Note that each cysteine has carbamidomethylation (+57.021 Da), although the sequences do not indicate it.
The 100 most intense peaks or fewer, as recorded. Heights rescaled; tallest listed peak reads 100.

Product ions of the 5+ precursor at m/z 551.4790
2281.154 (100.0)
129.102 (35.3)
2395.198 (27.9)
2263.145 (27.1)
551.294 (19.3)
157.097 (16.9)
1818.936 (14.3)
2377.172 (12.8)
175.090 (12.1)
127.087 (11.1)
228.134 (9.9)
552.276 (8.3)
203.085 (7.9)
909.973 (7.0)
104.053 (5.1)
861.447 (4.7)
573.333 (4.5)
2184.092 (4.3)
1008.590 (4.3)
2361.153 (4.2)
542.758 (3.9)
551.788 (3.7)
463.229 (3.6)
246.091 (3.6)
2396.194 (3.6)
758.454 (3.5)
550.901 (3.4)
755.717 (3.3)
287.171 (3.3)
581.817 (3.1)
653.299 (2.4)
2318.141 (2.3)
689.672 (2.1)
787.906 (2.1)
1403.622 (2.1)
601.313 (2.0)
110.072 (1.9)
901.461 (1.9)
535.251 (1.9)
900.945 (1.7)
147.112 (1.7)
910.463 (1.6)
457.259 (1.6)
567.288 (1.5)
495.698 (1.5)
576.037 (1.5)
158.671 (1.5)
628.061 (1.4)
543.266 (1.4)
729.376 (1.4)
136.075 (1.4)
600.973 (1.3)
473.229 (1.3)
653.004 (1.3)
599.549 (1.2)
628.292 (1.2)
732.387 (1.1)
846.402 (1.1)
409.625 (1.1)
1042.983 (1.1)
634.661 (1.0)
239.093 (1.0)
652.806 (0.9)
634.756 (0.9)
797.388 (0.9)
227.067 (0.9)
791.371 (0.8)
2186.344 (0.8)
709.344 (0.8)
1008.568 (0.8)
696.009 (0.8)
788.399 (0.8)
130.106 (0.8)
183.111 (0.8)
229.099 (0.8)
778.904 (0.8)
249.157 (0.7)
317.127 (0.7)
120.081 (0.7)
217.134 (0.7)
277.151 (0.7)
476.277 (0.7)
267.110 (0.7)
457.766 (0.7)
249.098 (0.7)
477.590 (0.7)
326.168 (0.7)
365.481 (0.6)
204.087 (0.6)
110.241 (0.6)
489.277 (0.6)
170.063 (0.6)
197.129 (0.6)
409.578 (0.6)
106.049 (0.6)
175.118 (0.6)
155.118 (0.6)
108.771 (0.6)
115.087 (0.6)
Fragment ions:
  175.118 y1
  476.277 y4
  573.333 y5
  287.171 y5++
  758.454 y7
  1008.590 y9
  787.906 y15++
  861.447 y16++
  1818.936 y17
  909.973 y17++
  2184.092 y20
  2281.154 y21
  2395.198 y22
  157.097 b2
  228.134 b3
  628.292 b18+++
  778.904 y15-H2O++
  901.461 y17-NH3++
  2263.145 y21-H2O
  2377.172 y22-H2O
  129.102 a2
  175.090 internal AM-CO
  197.129 internal PV
  203.085 internal AM
  246.091 internal MN
  249.098 internal EH-H2O
  267.110 internal EH
  317.127 internal AMN
  326.168 internal PVE
  463.229 internal PVEH
  104.053 immonium M
  110.072 immonium H
  120.081 immonium F
  130.106 a2 M+1
  204.087 internal AM M+1
  2396.194 y22 M+1
Proposed peptide: GVAMNPVEHPFGGGNH[Oxidation]QHIGKPSTIR
Match confidence: 35%
Alternatives: none found

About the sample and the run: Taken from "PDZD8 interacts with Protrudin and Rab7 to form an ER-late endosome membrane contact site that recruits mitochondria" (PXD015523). This one is from Homo sapiens. Experimental condition: strain: HCT116; material: cells; treatment: DSP crosslinking; extract: immunoprecipitation, on-bead tryptic digest. Proteins were subjected to digestion with trypsin. Instrument used: Q Exactive Plus. Peaks come from MaxQuant's processed lists, in which most multiply charged fragments are given as 1+.